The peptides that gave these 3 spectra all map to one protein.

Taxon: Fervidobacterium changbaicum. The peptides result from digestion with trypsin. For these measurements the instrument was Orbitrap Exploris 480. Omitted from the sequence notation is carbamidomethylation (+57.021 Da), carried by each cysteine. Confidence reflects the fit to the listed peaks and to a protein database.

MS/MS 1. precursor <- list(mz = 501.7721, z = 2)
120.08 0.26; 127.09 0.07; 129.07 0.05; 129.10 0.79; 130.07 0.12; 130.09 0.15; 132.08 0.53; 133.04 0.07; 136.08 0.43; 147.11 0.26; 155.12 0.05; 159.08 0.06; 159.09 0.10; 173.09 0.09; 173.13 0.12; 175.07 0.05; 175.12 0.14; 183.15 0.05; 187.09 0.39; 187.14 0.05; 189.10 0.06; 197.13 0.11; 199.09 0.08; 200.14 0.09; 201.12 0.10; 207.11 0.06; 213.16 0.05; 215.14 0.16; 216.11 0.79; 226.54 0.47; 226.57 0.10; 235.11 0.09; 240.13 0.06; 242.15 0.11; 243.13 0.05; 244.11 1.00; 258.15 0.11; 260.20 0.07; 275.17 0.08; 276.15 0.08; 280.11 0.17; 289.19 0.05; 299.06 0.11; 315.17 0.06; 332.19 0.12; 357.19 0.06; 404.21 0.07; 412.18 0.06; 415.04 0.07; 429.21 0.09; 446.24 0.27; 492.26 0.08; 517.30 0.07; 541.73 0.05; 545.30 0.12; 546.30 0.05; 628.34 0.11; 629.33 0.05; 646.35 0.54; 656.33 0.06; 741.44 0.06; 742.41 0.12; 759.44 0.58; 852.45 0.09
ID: GWLTVNGQK
Est. probability: 0.99
Could also be: nothing close
Assignments:
120.08 0.26 ?; 127.09 0.07 ?; 129.07 0.05 ?; 129.10 0.79 y_1-H2O; 130.07 0.12 ?; 130.09 0.15 y_1-NH3; 132.08 0.53 ?; 133.04 0.07 ?; 136.08 0.43 ?; 147.11 0.26 y_1; 155.12 0.05 ?; 159.08 0.06 ?; 159.09 0.10 imm(W); 173.09 0.09 ?; 173.13 0.12 int(TV-CO); 175.07 0.05 ?; 175.12 0.14 ?; 183.15 0.05 ?; 187.09 0.39 ?; 187.14 0.05 int(LT-CO); 189.10 0.06 ?; 197.13 0.11 int(LT-H2O); 199.09 0.08 ?; 200.14 0.09 ?; 201.12 0.10 int(TV); 207.11 0.06 ?; 213.16 0.05 ?; 215.14 0.16 int(LT); 216.11 0.79 a_2; 226.54 0.47 ?; 226.57 0.10 ?; 235.11 0.09 ?; 240.13 0.06 ?; 242.15 0.11 ?; 243.13 0.05 ?; 244.11 1.00 b_2; 258.15 0.11 y_2-NH3; 260.20 0.07 ?; 275.17 0.08 y_2; 276.15 0.08 ?; 280.11 0.17 ?; 289.19 0.05 ?; 299.06 0.11 ?; 315.17 0.06 y_3-NH3; 332.19 0.12 y_3; 357.19 0.06 ?; 404.21 0.07 ?; 412.18 0.06 ?; 415.04 0.07 ?; 429.21 0.09 y_4-NH3; 446.24 0.27 y_4; 492.26 0.08 ?; 517.30 0.07 ?; 541.73 0.05 ?; 545.30 0.12 y_5; 546.30 0.05 ?; 628.34 0.11 y_6-H2O; 629.33 0.05 y_6-NH3; 646.35 0.54 y_6; 656.33 0.06 ?; 741.44 0.06 ?; 742.41 0.12 y_7-NH3; 759.44 0.58 y_7; 852.45 0.09 ?

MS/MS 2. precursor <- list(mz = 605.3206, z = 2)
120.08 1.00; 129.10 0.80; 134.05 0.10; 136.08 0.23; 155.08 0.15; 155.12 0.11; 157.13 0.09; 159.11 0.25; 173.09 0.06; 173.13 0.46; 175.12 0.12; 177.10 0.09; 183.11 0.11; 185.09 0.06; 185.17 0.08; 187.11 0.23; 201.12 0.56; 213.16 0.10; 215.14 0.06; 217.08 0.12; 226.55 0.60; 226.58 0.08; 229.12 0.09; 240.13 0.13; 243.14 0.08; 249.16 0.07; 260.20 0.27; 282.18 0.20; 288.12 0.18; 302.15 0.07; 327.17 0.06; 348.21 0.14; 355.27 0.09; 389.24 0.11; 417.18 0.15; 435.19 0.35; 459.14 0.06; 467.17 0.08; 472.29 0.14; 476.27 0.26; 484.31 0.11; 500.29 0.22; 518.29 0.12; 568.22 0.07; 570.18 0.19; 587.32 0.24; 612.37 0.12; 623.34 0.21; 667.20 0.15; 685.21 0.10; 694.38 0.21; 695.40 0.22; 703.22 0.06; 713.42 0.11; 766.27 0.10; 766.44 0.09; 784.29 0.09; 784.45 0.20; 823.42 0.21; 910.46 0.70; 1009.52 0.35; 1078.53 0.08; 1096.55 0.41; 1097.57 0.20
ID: LSVSEAFSEKL
Est. probability: 0.99
Could also be: nothing close
Assignments:
120.08 1.00 imm(F); 129.10 0.80 ?; 134.05 0.10 ?; 136.08 0.23 ?; 155.08 0.15 ?; 155.12 0.11 ?; 157.13 0.09 ?; 159.11 0.25 int(SV-CO); 173.09 0.06 ?; 173.13 0.46 a_2; 175.12 0.12 ?; 177.10 0.09 ?; 183.11 0.11 b_2-H2O; 185.09 0.06 ?; 185.17 0.08 ?; 187.11 0.23 int(SV); 201.12 0.56 b_2; 213.16 0.10 ?; 215.14 0.06 ?; 217.08 0.12 int(SE); 226.55 0.60 ?; 226.58 0.08 ?; 229.12 0.09 ?; 240.13 0.13 ?; 243.14 0.08 ?; 249.16 0.07 ?; 260.20 0.27 y_2; 282.18 0.20 b_3-H2O; 288.12 0.18 int(SEA); 302.15 0.07 ?; 327.17 0.06 ?; 348.21 0.14 ?; 355.27 0.09 ?; 389.24 0.11 y_3; 417.18 0.15 ?; 435.19 0.35 int(SEAF); 459.14 0.06 ?; 467.17 0.08 ?; 472.29 0.14 ?; 476.27 0.26 y_4; 484.31 0.11 ?; 500.29 0.22 ?; 518.29 0.12 ?; 568.22 0.07 ?; 570.18 0.19 ?; 587.32 0.24 ?; 612.37 0.12 ?; 623.34 0.21 y_5; 667.20 0.15 ?; 685.21 0.10 ?; 694.38 0.21 y_6; 695.40 0.22 ?; 703.22 0.06 ?; 713.42 0.11 ?; 766.27 0.10 ?; 766.44 0.09 ?; 784.29 0.09 ?; 784.45 0.20 ?; 823.42 0.21 y_7; 910.46 0.70 y_8; 1009.52 0.35 y_9; 1078.53 0.08 b_10; 1096.55 0.41 y_10; 1097.57 0.20 ?

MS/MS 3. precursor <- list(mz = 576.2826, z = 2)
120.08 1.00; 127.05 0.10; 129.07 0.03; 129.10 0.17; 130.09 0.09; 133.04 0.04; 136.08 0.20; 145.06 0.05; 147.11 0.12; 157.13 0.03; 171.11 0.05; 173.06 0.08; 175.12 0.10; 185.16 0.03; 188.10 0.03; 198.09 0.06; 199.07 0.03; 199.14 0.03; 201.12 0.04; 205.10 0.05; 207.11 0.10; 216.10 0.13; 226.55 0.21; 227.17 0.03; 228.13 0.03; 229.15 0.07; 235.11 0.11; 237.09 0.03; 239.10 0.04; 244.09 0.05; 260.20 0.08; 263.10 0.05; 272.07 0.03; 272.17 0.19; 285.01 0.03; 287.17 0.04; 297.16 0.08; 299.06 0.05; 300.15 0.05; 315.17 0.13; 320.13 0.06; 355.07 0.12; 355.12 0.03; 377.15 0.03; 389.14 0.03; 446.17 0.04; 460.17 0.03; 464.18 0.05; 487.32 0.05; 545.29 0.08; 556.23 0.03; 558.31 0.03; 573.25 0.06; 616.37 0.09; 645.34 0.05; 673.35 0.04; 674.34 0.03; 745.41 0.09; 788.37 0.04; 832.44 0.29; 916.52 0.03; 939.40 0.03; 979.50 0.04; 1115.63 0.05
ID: GDFSEENLIK
Est. probability: 0.99
Could also be: nothing close
Assignments:
120.08 1.00 imm(F); 127.05 0.10 ?; 129.07 0.03 ?; 129.10 0.17 y_1-H2O; 130.09 0.09 y_1-NH3; 133.04 0.04 ?; 136.08 0.20 ?; 145.06 0.05 a_2; 147.11 0.12 y_1; 157.13 0.03 ?; 171.11 0.05 ?; 173.06 0.08 b_2; 175.12 0.10 ?; 185.16 0.03 ?; 188.10 0.03 ?; 198.09 0.06 ?; 199.07 0.03 ?; 199.14 0.03 ?; 201.12 0.04 ?; 205.10 0.05 ?; 207.11 0.10 ?; 216.10 0.13 ?; 226.55 0.21 ?; 227.17 0.03 ?; 228.13 0.03 ?; 229.15 0.07 ?; 235.11 0.11 ?; 237.09 0.03 ?; 239.10 0.04 ?; 244.09 0.05 ?; 260.20 0.08 y_2; 263.10 0.05 ?; 272.07 0.03 ?; 272.17 0.19 ?; 285.01 0.03 ?; 287.17 0.04 ?; 297.16 0.08 ?; 299.06 0.05 ?; 300.15 0.05 ?; 315.17 0.13 ?; 320.13 0.06 b_3; 355.07 0.12 ?; 355.12 0.03 ?; 377.15 0.03 ?; 389.14 0.03 b_4-H2O; 446.17 0.04 ?; 460.17 0.03 int(SEEN); 464.18 0.05 ?; 487.32 0.05 y_4; 545.29 0.08 ?; 556.23 0.03 ?; 558.31 0.03 ?; 573.25 0.06 ?; 616.37 0.09 y_5; 645.34 0.05 ?; 673.35 0.04 ?; 674.34 0.03 ?; 745.41 0.09 y_6; 788.37 0.04 ?; 832.44 0.29 y_7; 916.52 0.03 ?; 939.40 0.03 ?; 979.50 0.04 y_8; 1115.63 0.05 ?

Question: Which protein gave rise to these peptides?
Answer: Methionine--tRNA ligase (metG, A0ABX5QQR1).

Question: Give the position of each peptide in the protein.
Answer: GWLTVNGQK (291-299), GDFSEENLIK (336-345), LSVSEAFSEKL (475-485).

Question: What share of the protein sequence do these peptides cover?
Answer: Residues covered: 30; residues in the protein: 655; coverage: 5%.